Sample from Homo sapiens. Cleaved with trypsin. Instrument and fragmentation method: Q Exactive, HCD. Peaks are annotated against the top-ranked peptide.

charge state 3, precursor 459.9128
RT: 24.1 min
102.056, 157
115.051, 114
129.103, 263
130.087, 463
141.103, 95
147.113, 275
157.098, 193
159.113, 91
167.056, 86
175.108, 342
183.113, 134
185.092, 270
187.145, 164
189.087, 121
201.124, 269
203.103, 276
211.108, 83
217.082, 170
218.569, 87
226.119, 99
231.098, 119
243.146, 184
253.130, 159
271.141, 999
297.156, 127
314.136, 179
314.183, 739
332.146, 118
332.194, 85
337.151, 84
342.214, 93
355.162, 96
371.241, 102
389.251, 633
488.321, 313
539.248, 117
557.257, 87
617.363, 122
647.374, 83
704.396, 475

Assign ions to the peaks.
147.113,y1
389.251,y2
488.321,y3
617.363,y4
704.396,y5
203.103,b2
332.146,b3
129.103,y1-H2O
130.087,y1-NH3
371.241,y2-H2O
185.092,b2-H2O
314.136,b3-H2O
557.257,b6-H2O
175.108,a2
157.098,int(VG)
189.087,int(SE-CO)
217.082,int(SE)
231.098,int(TE)
342.214,int(VK(+114.04))
102.056,immonium E

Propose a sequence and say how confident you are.
TTEVGSVSEVK(+114.04)K
Match confidence: 0.99

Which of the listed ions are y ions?
y1, y2, y3, y4 and y5.

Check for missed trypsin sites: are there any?
No site was missed.

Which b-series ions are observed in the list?
b2 and b3.

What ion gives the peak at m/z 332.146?
That's b3 at m/z 332.146, in other words the first 3 residues (TTE), charge 1+.